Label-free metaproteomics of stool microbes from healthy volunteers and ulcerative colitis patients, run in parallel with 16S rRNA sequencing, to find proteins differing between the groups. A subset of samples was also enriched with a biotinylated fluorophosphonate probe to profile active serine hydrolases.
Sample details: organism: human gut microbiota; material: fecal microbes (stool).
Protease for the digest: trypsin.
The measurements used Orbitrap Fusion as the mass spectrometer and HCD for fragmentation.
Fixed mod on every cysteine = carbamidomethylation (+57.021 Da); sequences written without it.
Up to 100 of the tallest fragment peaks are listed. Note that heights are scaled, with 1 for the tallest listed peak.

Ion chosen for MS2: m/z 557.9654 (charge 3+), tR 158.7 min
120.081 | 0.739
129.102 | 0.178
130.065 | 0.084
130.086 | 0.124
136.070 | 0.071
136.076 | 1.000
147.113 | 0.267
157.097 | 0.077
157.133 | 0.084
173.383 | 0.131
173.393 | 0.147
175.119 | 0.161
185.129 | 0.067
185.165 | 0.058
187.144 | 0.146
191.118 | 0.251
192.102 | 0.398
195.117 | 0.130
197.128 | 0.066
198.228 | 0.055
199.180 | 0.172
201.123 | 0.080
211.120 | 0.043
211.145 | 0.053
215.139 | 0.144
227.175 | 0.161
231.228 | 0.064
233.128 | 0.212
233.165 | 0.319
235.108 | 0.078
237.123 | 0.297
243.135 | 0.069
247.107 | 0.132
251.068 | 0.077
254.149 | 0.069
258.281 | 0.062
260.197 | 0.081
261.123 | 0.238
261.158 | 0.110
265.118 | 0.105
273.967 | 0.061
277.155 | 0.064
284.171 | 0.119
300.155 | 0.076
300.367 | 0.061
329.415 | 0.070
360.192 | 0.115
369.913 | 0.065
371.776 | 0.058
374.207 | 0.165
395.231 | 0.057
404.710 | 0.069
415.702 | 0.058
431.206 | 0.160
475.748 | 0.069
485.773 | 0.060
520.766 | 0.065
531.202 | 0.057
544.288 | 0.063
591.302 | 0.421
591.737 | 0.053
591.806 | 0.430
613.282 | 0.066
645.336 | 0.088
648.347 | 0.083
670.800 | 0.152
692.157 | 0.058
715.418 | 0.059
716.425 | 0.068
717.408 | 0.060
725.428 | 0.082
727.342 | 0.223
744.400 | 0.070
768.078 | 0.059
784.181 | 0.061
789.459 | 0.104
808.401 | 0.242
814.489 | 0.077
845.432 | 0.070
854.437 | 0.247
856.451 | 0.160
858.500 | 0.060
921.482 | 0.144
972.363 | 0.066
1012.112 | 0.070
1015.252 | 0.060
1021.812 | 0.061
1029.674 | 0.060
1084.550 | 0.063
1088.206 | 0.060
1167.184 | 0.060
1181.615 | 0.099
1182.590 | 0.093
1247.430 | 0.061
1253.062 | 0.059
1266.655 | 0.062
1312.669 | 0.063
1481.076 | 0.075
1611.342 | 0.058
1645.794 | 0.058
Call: YTLLPYLYTLM(ox)HK (confidence 0.99)
Molecular formula: C81H122N16O20S; Calculated mass: 1670.8742 Da; Matched intensity: 35%; Backbone bonds with an ion: 10 of 12; Precursor neutral mass: 1670.874 Da; Order not fixed by the main ion series: Y1-T2
Identified fragments: 147.113 (y1) | 284.171 (y2) | 431.206 (y3) | 544.288 (y4) | 645.336 (y5) | 808.401 (y6) | 404.710 (y6 2+) | 921.482 (y7) | 1084.550 (y8) | 1181.615 (y9) | 591.302 (y9 2+) | 265.118 (b2) | 129.102 (y1-H2O) | 130.086 (y1-NH3) | 744.400 (y6-CH4SO) | 247.107 (b2-H2O) | 360.192 (b3-H2O) | 237.123 (a2) | 374.207 (int(LPY)) | 136.076 (Imm-Y) | 591.806 (y9 2+ isotope)